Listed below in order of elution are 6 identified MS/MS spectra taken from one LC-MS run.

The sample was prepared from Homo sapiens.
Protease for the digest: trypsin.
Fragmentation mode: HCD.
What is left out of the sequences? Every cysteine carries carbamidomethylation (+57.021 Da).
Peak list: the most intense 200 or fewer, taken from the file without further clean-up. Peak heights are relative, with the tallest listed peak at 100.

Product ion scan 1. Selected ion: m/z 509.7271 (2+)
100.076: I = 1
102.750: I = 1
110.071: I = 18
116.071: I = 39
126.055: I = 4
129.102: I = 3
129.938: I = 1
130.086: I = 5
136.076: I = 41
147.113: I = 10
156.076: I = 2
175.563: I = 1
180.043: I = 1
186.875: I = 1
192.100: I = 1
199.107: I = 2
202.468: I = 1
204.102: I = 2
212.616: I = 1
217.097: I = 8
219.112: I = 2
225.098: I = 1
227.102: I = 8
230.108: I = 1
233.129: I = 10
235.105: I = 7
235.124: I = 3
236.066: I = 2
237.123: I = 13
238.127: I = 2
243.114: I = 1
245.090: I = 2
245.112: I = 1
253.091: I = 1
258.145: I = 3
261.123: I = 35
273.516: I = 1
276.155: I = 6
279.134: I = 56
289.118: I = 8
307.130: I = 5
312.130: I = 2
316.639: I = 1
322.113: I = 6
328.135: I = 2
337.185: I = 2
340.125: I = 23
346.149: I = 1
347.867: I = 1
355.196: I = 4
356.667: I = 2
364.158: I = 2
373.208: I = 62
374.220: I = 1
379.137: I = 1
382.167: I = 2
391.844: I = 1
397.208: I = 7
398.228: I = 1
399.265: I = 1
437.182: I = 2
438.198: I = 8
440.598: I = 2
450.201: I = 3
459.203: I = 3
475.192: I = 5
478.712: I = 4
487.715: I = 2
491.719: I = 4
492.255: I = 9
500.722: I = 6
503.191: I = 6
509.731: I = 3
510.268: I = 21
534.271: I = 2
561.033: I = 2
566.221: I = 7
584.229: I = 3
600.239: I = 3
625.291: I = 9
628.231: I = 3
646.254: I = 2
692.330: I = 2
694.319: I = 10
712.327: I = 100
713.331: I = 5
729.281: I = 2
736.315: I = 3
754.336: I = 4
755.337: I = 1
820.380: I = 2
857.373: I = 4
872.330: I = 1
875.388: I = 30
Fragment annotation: 147.113 -> y1 +K; 276.155 -> y2 +E; 373.208 -> y3 +P; 625.291 -> y5 +DH; 712.327 -> y6 +S; 356.667 -> y6^2; 875.388 -> y7 +Y; 438.198 -> y7^2; 307.130 -> b2 +[Acetyl]-TY; 129.102 -> y1-H2O; 130.086 -> y1-NH3; 258.145 -> y2-H2O; 355.196 -> y3-H2O; 492.255 -> y4-H2O; 694.319 -> y6-H2O; 857.373 -> y7-H2O; 289.118 -> b2-H2O; 628.231 -> b5-H2O; 116.071 -> a1; 279.134 -> a2; 500.722 -> p-H2O^2; 509.731 -> p^2; 199.107 -> internal-PE-CO; 225.098 -> internal-DH-CO; 227.102 -> internal-PE; 253.091 -> internal-DH; 322.113 -> internal-SDH-H2O; 340.125 -> internal-SDH; 346.149 -> internal-HPE-H2O; 364.158 -> internal-HPE; 503.191 -> internal-YSDH; 110.071 -> imm(H); 136.076 -> imm(Y); 713.331 -> y6+i
Suggested sequence: [Acetyl]-TYSDHPEK (confident, 99%)
Modifications: acetylation on the N-terminus; Chemical formula: C44H63N11O17; Error: -0.7 ppm; Stretches of unproven order: D4-H5

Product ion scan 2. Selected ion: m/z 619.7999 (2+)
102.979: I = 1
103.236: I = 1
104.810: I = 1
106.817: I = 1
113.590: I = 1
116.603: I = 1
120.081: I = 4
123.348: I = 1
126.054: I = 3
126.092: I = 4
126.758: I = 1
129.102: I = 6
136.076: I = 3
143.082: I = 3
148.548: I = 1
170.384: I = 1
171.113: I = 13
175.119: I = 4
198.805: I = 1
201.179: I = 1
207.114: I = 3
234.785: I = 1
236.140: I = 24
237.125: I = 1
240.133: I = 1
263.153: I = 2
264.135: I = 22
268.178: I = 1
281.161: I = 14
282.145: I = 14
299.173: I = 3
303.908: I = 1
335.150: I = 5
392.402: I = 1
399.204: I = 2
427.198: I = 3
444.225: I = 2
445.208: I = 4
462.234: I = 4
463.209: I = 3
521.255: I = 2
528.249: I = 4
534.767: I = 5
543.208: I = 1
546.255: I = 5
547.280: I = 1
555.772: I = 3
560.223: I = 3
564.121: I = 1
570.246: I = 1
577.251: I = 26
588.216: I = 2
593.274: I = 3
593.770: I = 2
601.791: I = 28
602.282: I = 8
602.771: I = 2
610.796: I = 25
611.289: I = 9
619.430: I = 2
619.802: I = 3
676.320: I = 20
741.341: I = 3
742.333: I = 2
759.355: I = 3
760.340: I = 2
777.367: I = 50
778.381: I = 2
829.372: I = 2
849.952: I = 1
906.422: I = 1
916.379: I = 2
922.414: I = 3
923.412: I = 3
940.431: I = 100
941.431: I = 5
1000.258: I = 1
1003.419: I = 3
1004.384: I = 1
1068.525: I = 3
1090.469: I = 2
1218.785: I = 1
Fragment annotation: 175.119 -> y1 +R; 335.150 -> y2 +C; 463.209 -> y3 +Q; 577.251 -> y4 +N; 676.320 -> y5 +V; 777.367 -> y6 +T; 940.431 -> y7 +Y; 1068.525 -> y8 +K; 534.767 -> y8^2; 299.173 -> b2 +[Acetyl]-QK; 462.234 -> b3 +Y; 282.145 -> b4^2 +T; 560.223 -> y4-NH3; 760.340 -> y6-NH3; 922.414 -> y7-H2O; 281.161 -> b2-H2O; 444.225 -> b3-H2O; 445.208 -> b3-NH3; 546.255 -> b4-NH3; 143.082 -> a1; 610.796 -> p-H2O^2; 611.289 -> p-NH3^2; 619.802 -> p^2; 136.076 -> imm(Y); 923.412 -> y7-H2O+i; 941.431 -> y7+i
Suggested sequence: [Acetyl]-QKYTVNQCR (confident, 99%)
Modifications: acetylation on the N-terminus; Chemical formula: C51H83N17O17S; Error: -1.7 ppm; Stretches of unproven order: none

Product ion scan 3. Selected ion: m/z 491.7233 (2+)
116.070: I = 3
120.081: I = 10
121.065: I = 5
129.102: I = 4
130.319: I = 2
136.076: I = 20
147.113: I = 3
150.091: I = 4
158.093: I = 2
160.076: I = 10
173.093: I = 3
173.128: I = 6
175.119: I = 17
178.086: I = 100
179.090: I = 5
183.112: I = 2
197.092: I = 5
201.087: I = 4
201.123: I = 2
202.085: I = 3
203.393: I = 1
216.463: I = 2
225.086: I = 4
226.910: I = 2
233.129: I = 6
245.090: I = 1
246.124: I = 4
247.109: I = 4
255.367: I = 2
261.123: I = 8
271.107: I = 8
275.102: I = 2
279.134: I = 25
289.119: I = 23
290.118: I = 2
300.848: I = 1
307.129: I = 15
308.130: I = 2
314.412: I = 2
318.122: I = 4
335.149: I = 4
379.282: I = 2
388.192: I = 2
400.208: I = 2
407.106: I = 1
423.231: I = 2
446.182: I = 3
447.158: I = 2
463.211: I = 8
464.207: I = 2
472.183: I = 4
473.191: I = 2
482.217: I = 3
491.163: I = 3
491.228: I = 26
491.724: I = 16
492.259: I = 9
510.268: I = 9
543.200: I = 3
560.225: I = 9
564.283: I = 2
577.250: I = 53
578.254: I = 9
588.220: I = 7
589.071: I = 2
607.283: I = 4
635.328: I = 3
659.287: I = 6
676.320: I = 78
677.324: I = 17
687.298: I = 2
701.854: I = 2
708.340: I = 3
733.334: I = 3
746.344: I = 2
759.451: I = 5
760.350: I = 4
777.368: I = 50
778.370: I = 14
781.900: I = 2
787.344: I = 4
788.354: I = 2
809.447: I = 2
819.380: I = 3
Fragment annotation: 175.119 -> y1 +R; 335.149 -> y2 +C; 463.211 -> y3 +Q; 577.250 -> y4 +N; 676.320 -> y5 +V; 777.368 -> y6 +T; 307.129 -> b2 +[Acetyl]-YT; 158.093 -> y1-NH3; 318.122 -> y2-NH3; 446.182 -> y3-NH3; 560.225 -> y4-NH3; 659.287 -> y5-NH3; 289.119 -> b2-H2O; 178.086 -> a1; 279.134 -> a2; 491.724 -> p^2; 173.128 -> internal-TV-CO; 183.112 -> internal-TV-H2O; 201.123 -> internal-TV; 136.076 -> imm(Y); 179.090 -> a1+i; 308.130 -> b2+i; 578.254 -> y4+i; 677.324 -> y5+i; 778.370 -> y6+i
Suggested sequence: [Acetyl]-YTVNQCR (confident, 99%)
Modifications: acetylation on the N-terminus; Chemical formula: C40H63N13O14S; Error: -1.8 ppm; Stretches of unproven order: none

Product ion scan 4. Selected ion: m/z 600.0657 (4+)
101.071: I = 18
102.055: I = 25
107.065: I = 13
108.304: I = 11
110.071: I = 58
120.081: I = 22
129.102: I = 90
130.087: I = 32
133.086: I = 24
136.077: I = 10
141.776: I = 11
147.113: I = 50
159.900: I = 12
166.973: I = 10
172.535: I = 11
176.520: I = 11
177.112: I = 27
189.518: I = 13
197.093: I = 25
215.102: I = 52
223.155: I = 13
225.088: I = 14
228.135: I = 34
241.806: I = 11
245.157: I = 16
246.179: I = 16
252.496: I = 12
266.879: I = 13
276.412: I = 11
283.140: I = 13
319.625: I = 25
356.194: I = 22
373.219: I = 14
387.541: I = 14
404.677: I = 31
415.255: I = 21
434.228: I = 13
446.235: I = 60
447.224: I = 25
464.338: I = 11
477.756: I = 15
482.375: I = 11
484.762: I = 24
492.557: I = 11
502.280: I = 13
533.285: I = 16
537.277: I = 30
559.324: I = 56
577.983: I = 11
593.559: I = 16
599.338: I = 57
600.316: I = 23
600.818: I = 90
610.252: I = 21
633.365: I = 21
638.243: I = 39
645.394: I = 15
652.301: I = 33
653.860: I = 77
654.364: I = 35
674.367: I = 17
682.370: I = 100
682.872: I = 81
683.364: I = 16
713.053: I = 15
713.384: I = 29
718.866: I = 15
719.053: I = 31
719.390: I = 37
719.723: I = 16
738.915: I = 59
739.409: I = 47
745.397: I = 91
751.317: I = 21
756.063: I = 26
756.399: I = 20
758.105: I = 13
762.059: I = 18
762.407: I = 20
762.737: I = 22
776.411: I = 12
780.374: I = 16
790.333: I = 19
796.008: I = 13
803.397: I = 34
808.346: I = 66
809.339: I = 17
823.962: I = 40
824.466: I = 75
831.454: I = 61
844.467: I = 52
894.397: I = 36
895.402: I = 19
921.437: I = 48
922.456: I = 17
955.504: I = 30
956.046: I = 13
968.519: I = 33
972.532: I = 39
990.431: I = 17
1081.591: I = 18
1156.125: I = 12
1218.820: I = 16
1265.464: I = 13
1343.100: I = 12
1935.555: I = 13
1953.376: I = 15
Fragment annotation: 147.113 -> y1 +K; 246.179 -> y2 +V; 245.157 -> y4^2 +DK; 645.394 -> y6 +VG; 831.454 -> y8 +AD; 968.519 -> y9 +H; 484.762 -> y9^2; 1081.591 -> y10 +L; 653.860 -> y12^2 +PQ; 682.370 -> y13^2 +G; 738.915 -> y14^2 +L; 823.962 -> y16^2 +GI; 719.053 -> y20^3; 762.059 -> y21^3 +E; 638.243 -> b5; 319.625 -> b5^2; 751.317 -> b6 +L; 808.346 -> b7 +G; 404.677 -> b7^2; 921.437 -> b8 +I; 129.102 -> y1-H2O; 130.087 -> y1-NH3; 225.088 -> b2-H2O; 790.333 -> b7-H2O; 537.277 -> b10-H2O^2; 215.102 -> a2; 283.140 -> internal-GPQ; 101.071 -> imm(Q); 102.055 -> imm(E); 110.071 -> imm(H); 654.364 -> y12^2+i; 682.872 -> y13^2+i; 719.390 -> y20^3+i; 719.723 -> y20^3+2i; 824.466 -> y16^2+i
Suggested sequence: [Acetyl]-AEEEHLGILGPQLHADVGDKVK (confident, 99%)
Modifications: acetylation on the N-terminus; Chemical formula: C105H169N29O35; Error: +0.0 ppm; Stretches of unproven order: E3-H5, P11-Q12, A15-D16, V17-G18, D19-K20

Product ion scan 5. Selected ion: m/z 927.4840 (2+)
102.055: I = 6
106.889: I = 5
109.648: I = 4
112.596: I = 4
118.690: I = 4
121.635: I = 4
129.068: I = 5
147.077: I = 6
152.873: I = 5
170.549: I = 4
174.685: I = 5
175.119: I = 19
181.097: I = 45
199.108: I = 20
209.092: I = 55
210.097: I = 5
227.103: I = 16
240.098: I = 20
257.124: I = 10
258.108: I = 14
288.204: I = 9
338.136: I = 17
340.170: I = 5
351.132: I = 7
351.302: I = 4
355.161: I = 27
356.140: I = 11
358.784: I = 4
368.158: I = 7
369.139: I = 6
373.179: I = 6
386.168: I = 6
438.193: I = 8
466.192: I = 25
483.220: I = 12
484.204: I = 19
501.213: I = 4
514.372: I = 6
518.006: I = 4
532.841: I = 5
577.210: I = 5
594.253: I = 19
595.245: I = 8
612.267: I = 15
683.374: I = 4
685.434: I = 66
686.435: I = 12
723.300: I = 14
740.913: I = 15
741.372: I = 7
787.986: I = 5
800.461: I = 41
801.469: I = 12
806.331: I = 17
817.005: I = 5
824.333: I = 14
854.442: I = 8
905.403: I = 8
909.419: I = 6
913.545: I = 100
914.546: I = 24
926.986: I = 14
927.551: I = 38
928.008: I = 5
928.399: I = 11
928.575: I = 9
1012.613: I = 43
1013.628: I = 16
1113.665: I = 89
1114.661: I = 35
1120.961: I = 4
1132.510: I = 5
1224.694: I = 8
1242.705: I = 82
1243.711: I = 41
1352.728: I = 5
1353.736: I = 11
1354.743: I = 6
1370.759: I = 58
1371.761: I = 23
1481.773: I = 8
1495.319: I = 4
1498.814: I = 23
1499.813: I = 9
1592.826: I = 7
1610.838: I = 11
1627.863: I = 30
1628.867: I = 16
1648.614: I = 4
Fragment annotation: 175.119 -> y1 +R; 288.204 -> y2 +I; 514.372 -> y4 +LI; 685.434 -> y6 +GN; 800.461 -> y7 +D; 913.545 -> y8 +L; 1012.613 -> y9 +V; 1113.665 -> y10 +T; 1242.705 -> y11 +E; 1370.759 -> y12 +Q; 1498.814 -> y13 +Q; 1627.863 -> y14 +E; 227.103 -> b2 +[Acetyl]-SP; 356.140 -> b3 +E; 484.204 -> b4 +Q; 612.267 -> b5 +Q; 1224.694 -> y11-H2O; 1353.736 -> y12-NH3; 740.913 -> y13-H2O^2; 1610.838 -> y14-NH3; 854.442 -> y15-NH3^2; 209.092 -> b2-H2O; 338.136 -> b3-H2O; 466.192 -> b4-H2O; 594.253 -> b5-H2O; 723.300 -> b6-H2O; 824.333 -> b7-H2O; 102.055 -> a1; 199.108 -> a2; 240.098 -> internal-EQ-H2O; 257.124 -> internal-QQ; 258.108 -> internal-EQ; 355.161 -> internal-PEQ; 368.158 -> internal-EQQ-H2O; 386.168 -> internal-EQQ; 483.220 -> internal-PEQQ; 210.097 -> b2-H2O+i; 686.435 -> y6+i; 801.469 -> y7+i; 914.546 -> y8+i; 1114.661 -> y10+i; 1243.711 -> y11+i; 1354.743 -> y12-NH3+i; 1371.761 -> y12+i; 1499.813 -> y13+i; 1628.867 -> y14+i
Suggested sequence: [Acetyl]-SPEQQETVLDGNLIIR (confident, 99%)
Modifications: acetylation on the N-terminus; Chemical formula: C79H132N22O29; Error: +0.2 ppm; Stretches of unproven order: S1-P2, G11-N12

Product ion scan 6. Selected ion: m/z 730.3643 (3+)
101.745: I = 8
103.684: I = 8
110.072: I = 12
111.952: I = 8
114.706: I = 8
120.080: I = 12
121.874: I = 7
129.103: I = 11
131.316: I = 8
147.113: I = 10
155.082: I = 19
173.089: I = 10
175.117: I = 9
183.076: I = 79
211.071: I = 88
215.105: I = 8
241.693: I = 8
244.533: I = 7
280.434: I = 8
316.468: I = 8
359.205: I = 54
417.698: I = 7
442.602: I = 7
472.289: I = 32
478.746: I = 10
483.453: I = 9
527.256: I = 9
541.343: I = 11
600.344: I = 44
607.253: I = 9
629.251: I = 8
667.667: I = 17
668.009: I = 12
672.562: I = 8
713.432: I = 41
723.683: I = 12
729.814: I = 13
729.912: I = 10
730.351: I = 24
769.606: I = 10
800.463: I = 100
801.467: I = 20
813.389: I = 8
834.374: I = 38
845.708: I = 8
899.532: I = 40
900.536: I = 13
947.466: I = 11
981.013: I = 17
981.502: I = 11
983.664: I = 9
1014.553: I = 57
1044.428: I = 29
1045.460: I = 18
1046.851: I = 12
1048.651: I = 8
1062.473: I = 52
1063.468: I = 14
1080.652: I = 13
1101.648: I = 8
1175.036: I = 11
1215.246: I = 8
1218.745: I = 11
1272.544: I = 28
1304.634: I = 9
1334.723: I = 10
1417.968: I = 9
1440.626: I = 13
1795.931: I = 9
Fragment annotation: 175.117 -> y1 +R; 359.205 -> y3 +PS; 472.289 -> y4 +L; 600.344 -> y5 +Q; 713.432 -> y6 +L; 800.463 -> y7 +S; 899.532 -> y8 +V; 1014.553 -> y9 +D; 981.013 -> y17^2; 211.071 -> b2-H2O; 1044.428 -> b9-H2O; 1272.544 -> b11-H2O; 215.105 -> internal-DV; 110.072 -> imm(H); 801.467 -> y7+i; 900.536 -> y8+i
Suggested sequence: [Acetyl]-DAPDHQELNLDVSLQLPSR (confident, 99%)
Modifications: acetylation on the N-terminus; Chemical formula: C93H149N27O34; Error: -2.3 ppm; Stretches of unproven order: D1-A2, P3-L10, P17-S18